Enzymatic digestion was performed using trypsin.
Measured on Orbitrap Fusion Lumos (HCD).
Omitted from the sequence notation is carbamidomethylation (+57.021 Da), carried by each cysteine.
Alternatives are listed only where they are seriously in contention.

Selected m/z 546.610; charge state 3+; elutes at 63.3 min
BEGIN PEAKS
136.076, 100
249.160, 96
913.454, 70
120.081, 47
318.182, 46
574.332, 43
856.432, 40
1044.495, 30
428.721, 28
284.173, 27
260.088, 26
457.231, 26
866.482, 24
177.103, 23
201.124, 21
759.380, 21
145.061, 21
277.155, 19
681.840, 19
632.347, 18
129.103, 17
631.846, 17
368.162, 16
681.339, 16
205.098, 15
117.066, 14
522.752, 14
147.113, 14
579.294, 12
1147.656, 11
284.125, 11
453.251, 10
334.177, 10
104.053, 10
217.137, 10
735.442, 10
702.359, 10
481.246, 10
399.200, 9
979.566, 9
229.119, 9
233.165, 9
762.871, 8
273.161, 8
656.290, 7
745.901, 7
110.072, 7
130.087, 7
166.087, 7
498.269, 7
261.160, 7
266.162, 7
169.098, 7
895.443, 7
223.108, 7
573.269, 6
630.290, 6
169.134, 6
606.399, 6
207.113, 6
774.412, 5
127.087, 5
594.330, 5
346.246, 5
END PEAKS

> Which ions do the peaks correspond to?
- 147.113: y1 +K
- 284.173: y2 +H
- 399.200: y3 +D
- 498.269: y4 +V
- 702.359: y6 +GF
- 759.380: y7 +G
- 856.432: y8 +P
- 428.721: y8++
- 913.454: y9 +G
- 457.231: y9++
- 1044.495: y10 +M
- 522.752: y10++
- 579.294: y11++ +L
- 681.339: y13++ +GF
- 762.871: y14++ +Y
- 277.155: b2 +LY
- 334.177: b3 +G
- 481.246: b4 +F
- 594.330: b5 +L
- 129.103: y1-H2O
- 130.087: y1-NH3
- 266.162: y2-H2O
- 895.443: y9-H2O
- 249.160: a2
- 453.251: a4
- 177.103: int(GF-CO)
- 205.098: int(GF)
- 233.165: int(FL-CO)
- 261.160: int(FL)
- 318.182: int(GFL)
- 368.162: int(YGF)
- 573.269: int(PGGFVD)
- 104.053: imm M
- 110.072: imm H
- 120.081: imm F
- 136.076: imm Y
- 681.840: y13++ iso1

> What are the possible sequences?
  LYGFLMGPGGFVDHK [very high, 99%]

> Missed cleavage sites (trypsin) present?
None present.

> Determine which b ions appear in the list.
b2, b3, b4 and b5.

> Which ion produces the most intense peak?
At m/z 136.076: imm Y, corresponding to the immonium ion of tyrosine.

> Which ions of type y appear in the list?
y1, y2, y3, y4, y6, y7, y8, y9, y10, y11, y13 and y14.